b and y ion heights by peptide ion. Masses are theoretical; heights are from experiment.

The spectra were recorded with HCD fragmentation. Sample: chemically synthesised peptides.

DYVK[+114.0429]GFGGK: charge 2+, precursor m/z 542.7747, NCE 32
picco 147.113: 110 <y1>,
picco 204.134: 100 <y2>,
picco 261.156: 300 <y3>,
picco 279.098: 670 <b2>,
picco 354.195: 20 <y6(2+)>,
picco 378.166: 60 <b3>,
picco 403.730: 280 <y7(2+)>,
picco 408.224: 110 <y4>,
picco 465.246: 820 <y5>,
picco 485.261: 80 <y8(2+)>,
picco 620.304: 40 <b4>,
picco 707.383: 1000 <y6>,
picco 806.452: 670 <y7>,
picco 969.515: 20 <y8>

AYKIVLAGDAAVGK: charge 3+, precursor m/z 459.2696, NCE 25
picco 147.113: 20 <y1>,
picco 204.134: 170 <y2>,
picco 223.142: 20 <y5(2+)>,
picco 235.108: 40 <b2>,
picco 280.656: 20 <y6(2+)>,
picco 303.203: 180 <y3>,
picco 309.166: 20 <y7(2+)>,
picco 344.685: 110 <y8(2+)>,
picco 344.723: 40 <b6(2+)>,
picco 363.203: 40 <b3>,
picco 374.240: 210 <y4>,
picco 380.242: 20 <b7(2+)>,
picco 401.227: 30 <y9(2+)>,
picco 445.277: 280 <y5>,
picco 466.266: 30 <b9(2+)>,
picco 476.287: 160 <b4>,
picco 560.304: 240 <y6>,
picco 571.351: 150 <y12(2+)>,
picco 575.355: 580 <b5>,
picco 617.325: 1000 <y7>,
picco 652.882: 50 <y13(2+)>,
picco 688.362: 530 <y8>,
picco 759.476: 70 <b7>,
picco 801.446: 80 <y9>,
picco 816.498: 20 <b8>,
picco 900.515: 30 <y10>,
picco 931.525: 40 <b9>,
picco 1013.599: 20 <y11>

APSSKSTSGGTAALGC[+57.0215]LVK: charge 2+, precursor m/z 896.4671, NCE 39
picco 147.113: 1000 <y1>,
picco 169.097: 880 <b2>,
picco 246.181: 760 <y2>,
picco 256.129: 360 <b3>,
picco 343.161: 250 <b4>,
picco 359.265: 280 <y3>,
picco 471.256: 270 <b5>,
picco 516.751: 450 <b12(2+)>,
picco 519.296: 360 <y4>,
picco 552.270: 320 <b13(2+)>,
picco 558.288: 230 <b6>,
picco 576.317: 950 <y5>,
picco 689.401: 500 <y6>,
picco 760.439: 370 <y7>,
picco 831.476: 270 <y8>,
picco 961.458: 190 <b11>,
picco 989.545: 200 <y10>,
picco 1032.496: 300 <b12>,
picco 1046.566: 300 <y11>,
picco 1103.533: 380 <b13>,
picco 1133.598: 190 <y12>,
picco 1234.646: 150 <y13>,
picco 1321.678: 470 <y14>

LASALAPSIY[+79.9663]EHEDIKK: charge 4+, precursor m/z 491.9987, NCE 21
picco 185.128: 60 <b2>,
picco 272.160: 40 <b3>,
picco 343.198: 90 <b4>,
picco 456.282: 150 <b5>,
picco 480.225: 1000 <y11(3+)>,
picco 503.904: 50 <y12(3+)>,
picco 527.319: 70 <b6>,
picco 571.250: 40 <y8(2+)>,
picco 594.289: 10 <y15(3+)>,
picco 627.792: 60 <y9(2+)>,
picco 671.308: 140 <y10(2+)>,
picco 719.834: 550 <y11(2+)>,
picco 755.353: 50 <y12(2+)>,
picco 811.895: 20 <y13(2+)>